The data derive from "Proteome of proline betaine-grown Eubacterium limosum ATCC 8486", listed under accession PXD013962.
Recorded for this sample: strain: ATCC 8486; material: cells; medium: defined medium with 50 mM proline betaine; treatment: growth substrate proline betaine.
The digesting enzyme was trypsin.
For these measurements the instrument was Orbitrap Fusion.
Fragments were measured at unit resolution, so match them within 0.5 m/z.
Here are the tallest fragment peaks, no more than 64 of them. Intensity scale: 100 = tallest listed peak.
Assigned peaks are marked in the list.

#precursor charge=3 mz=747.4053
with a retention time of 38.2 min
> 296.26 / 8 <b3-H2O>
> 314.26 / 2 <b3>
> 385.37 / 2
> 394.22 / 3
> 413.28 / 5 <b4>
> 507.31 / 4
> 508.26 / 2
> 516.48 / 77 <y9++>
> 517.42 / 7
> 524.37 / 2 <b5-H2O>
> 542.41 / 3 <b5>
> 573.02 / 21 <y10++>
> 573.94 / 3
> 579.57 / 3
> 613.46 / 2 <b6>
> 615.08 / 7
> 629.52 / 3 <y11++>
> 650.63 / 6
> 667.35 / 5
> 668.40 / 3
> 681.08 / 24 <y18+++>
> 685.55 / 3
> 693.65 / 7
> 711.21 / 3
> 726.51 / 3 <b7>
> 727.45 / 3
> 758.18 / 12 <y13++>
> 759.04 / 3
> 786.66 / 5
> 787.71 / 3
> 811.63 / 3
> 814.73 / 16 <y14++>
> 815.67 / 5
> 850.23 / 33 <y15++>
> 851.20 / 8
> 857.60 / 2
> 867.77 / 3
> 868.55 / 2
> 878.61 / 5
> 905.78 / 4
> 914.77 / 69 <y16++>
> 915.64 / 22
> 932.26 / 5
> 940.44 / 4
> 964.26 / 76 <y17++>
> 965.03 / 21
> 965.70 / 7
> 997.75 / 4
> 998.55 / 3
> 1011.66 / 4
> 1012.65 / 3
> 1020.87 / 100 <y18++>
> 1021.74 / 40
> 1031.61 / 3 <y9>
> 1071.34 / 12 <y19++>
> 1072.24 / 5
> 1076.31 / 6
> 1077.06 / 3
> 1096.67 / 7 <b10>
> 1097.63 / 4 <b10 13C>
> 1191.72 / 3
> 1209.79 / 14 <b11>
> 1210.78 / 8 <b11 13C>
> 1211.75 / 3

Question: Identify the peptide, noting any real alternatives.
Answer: VTIVEALEQILPNEDKDVSK
Match confidence: almost certain, 99%

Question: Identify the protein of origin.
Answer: Dihydrolipoyl dehydrogenase (lpd, A0A6N2YYR4), residues 196 to 215 (other genes whose proteins hold it: 1).